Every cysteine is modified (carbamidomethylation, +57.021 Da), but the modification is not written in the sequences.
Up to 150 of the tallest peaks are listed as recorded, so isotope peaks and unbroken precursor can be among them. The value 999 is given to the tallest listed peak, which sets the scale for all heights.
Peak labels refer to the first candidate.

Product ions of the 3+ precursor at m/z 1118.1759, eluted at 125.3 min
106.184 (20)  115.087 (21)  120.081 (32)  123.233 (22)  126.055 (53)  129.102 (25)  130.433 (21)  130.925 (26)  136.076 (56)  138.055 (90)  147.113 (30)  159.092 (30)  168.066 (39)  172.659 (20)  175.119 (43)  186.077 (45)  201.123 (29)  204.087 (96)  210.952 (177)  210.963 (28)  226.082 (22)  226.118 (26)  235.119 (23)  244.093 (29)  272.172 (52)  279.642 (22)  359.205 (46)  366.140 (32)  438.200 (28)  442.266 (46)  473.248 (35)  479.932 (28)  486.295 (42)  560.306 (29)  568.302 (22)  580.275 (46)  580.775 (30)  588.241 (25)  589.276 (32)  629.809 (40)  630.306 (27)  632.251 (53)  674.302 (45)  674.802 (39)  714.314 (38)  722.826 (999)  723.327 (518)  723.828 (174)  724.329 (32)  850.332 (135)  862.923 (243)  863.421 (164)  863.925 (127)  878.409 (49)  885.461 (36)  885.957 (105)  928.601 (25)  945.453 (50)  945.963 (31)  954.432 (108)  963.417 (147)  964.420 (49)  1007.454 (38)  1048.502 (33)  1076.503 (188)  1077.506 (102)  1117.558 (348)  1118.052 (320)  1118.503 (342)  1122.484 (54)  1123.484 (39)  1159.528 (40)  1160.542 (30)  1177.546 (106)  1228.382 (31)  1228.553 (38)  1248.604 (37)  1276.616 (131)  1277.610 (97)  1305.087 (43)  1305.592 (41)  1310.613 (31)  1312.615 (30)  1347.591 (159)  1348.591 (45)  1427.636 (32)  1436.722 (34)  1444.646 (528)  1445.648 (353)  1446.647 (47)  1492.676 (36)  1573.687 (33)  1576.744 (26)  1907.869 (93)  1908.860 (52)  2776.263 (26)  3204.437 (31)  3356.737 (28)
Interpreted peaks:
175.119 y1
272.172 y2
359.205 y3
473.248 y4
878.409 y8
1007.454 y9
1122.484 y10
1347.591 y12
674.302 y12++
1444.646 y13
722.826 y13++
1573.687 y14
588.241 b5
850.332 b7
963.417 b8
1076.503 b9
1177.546 b10
589.276 b10++
1276.616 b11
1492.676 b13
1907.869 b17
954.432 b17++
1427.636 y13-NH3
714.314 y13-NH3++
1159.528 b10-H2O
580.275 b10-H2O++
629.809 b11-H2O++
1228.553 b22-H2O++
1048.502 a9
201.123 int(TV)
226.082 int(NE-H2O)
226.118 int(PQ)
244.093 int(NE)
438.200 int(NEPP)
120.081 immonium F
580.775 b10-H2O++ isotope
630.306 b11-H2O++ isotope
674.802 y12++ isotope
723.327 y13++ isotope
723.828 y13++ 2nd isotope
724.329 y13++ 3rd isotope
964.420 b8 isotope
1077.506 b9 isotope
1123.484 y10 isotope
1277.610 b11 isotope
1348.591 y12 isotope
1445.648 y13 isotope
1446.647 y13 2nd isotope
1908.860 b17 isotope
Call: RDNSDFDLLTVSETANEPPQDEGNSFNSPR picked at isotope +1
Match confidence: good
Other contenders: none close
Modified residues: none
Monoisotopic mass: 3350.4923 Da
Matched intensity: 61%
Cleavages seen: 17 of 29
Species: Homo sapiens
Precursor neutral mass: 3351.506 Da (M+1 peak)
Order not shown by the fragments: R1-D5, F6-D7, S12-E13, T14-N16, P19-Q20, G23-F26

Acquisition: Material from Homo sapiens was analysed. Sample details: material: stimulated saliva; extract: LysC and trypsin digest; method: nano-LC C18 reversed phase, Q Exactive HF, top12 DDA HCD. Protease for the digest: trypsin. How were the ions fragmented? By HCD.